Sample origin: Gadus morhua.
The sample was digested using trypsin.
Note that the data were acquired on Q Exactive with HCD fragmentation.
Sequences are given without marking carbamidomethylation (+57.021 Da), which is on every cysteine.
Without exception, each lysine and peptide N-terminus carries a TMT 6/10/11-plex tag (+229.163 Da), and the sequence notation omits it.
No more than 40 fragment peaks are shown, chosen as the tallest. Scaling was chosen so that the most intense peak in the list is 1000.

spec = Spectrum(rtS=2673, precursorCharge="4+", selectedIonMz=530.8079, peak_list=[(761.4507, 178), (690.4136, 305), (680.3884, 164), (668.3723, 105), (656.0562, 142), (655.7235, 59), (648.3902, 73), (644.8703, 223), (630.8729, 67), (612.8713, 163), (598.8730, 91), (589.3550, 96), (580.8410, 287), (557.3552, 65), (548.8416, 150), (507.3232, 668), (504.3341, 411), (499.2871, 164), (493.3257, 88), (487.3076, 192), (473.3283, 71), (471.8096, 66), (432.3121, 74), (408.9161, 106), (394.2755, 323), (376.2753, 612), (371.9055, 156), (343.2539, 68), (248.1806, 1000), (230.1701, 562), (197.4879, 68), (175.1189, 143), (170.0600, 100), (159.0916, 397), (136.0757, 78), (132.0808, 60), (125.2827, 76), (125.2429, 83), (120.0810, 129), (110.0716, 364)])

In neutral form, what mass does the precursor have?
The neutral mass is 2119.202 Da, from (m/z − 1.00728) × 4.

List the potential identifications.
KLSPEM(+15.99)QAAWQK
Confidence: almost certain
Alternatives: none

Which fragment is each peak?
y1	376.28
y2	504.33
y3	690.41
y4	761.45
b3²⁺	394.28
b5²⁺	507.32
b6²⁺	580.84
b7²⁺	644.87
b8²⁺	680.39
y2-NH3	487.31
imm W	159.09
tag ion	230.17

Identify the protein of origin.
Hemoglobin subunit beta-1 (hbb1, P84610), residues 122 to 133.

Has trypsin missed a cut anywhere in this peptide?
1 left uncut: after K1.

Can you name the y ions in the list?
y1, y2, y3 and y4.

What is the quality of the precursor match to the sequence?
Taking 530.8090 as the calculated m/z, the error equals -2.0 ppm.